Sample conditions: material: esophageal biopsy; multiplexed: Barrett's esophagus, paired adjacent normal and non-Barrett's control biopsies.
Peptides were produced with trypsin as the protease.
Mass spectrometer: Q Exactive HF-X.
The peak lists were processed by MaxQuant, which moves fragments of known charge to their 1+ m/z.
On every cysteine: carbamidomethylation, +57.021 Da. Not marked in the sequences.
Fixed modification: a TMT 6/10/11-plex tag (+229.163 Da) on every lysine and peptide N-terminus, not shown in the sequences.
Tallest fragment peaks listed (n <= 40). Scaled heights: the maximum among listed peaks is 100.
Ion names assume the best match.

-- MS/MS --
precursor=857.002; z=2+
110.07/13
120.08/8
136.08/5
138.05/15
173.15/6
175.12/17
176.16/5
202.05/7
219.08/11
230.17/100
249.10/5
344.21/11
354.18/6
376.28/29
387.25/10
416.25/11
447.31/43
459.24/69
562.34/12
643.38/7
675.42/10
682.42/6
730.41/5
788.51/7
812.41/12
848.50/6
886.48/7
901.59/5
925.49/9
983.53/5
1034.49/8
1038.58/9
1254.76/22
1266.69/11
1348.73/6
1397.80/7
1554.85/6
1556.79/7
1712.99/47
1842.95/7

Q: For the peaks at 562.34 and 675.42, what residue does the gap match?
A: Gap: 113.08 | Match: leucine or isoleucine (L/I) | Residue mass: 113.08

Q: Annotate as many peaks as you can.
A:
230.17,tag ion
459.24,b2
1712.99,parent
447.31,y2
376.28,y1
1254.76,y9
812.41,b5
562.34,y3
1266.69,b9
344.21,b1
675.42,y4
925.49,b6
1038.58,b7
788.51,y5
354.18,internal PQQ
901.59,y6

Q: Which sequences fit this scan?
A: NDPQQLLLDAK
Chance of being right: 99%
Also possible: none

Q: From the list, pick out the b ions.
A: b1, b2, b5, b6, b7 and b9.

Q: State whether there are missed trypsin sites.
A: No missed cleavages.